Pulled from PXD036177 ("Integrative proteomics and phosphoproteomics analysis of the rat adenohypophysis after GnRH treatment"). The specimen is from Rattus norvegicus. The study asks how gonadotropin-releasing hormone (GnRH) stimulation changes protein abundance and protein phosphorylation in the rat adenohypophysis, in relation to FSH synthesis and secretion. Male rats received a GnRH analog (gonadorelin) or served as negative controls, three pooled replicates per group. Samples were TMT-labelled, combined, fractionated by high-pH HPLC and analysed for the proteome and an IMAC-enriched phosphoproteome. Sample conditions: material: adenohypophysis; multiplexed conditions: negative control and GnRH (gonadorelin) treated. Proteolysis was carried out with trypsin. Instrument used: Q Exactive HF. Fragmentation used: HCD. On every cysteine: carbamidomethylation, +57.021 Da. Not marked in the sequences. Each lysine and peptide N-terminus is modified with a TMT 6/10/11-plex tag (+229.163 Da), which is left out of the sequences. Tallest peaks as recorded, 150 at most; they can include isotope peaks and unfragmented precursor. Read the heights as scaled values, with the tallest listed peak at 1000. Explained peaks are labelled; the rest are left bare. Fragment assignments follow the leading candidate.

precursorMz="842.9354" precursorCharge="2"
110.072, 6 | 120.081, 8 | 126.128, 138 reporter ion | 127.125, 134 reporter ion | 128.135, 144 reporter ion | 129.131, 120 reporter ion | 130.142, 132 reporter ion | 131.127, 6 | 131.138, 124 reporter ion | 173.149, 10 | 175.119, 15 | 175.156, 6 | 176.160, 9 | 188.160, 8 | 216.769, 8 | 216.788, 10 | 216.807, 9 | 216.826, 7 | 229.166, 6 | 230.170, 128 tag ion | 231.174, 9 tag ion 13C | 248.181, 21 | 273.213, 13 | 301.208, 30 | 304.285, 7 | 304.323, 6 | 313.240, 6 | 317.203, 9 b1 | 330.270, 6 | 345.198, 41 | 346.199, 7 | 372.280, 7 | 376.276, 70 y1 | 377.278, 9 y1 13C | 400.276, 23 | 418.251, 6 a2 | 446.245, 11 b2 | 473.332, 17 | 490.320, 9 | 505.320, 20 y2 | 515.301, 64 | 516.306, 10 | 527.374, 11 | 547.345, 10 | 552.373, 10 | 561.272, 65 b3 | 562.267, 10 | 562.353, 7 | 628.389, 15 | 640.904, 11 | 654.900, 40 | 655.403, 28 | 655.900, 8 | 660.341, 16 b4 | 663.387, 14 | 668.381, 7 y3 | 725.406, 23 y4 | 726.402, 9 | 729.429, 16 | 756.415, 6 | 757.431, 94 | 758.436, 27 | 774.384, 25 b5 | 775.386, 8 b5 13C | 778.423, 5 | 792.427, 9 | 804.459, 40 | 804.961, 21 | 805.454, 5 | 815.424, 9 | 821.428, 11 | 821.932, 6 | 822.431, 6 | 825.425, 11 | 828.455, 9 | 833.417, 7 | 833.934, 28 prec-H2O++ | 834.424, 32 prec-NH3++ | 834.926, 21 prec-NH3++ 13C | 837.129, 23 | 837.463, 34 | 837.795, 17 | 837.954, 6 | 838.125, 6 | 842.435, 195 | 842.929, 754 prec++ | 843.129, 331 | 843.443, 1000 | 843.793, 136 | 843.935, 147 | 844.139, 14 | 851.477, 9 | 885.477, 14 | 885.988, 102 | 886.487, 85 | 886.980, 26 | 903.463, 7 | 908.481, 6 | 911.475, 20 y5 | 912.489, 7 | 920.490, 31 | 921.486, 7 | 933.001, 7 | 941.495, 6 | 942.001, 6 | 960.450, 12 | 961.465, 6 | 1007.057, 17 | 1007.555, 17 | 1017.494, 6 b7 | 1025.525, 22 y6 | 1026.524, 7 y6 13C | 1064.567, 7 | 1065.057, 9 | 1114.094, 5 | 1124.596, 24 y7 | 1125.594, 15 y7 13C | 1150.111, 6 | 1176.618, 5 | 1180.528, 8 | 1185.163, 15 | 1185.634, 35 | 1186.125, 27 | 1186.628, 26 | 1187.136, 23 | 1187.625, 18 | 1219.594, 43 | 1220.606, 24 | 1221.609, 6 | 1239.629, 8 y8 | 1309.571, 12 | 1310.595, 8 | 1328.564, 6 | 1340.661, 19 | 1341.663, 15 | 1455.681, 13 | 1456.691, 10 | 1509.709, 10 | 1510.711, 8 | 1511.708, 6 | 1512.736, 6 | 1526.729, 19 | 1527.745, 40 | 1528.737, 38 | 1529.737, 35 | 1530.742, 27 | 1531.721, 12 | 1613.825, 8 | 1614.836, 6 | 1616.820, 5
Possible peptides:
1. SEDVNWGYEK (secure)
Monoisotopic mass: 1683.8510 Da | Precursor error: +3.1 ppm | Share of listed intensity explained: 37% | Backbone bonds with an ion: 9 of 9 | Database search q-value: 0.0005 | Protein: Secretogranin-1 (Chgb, O35314) | Taxon: Rattus norvegicus | Specificity: one end was not made by the enzyme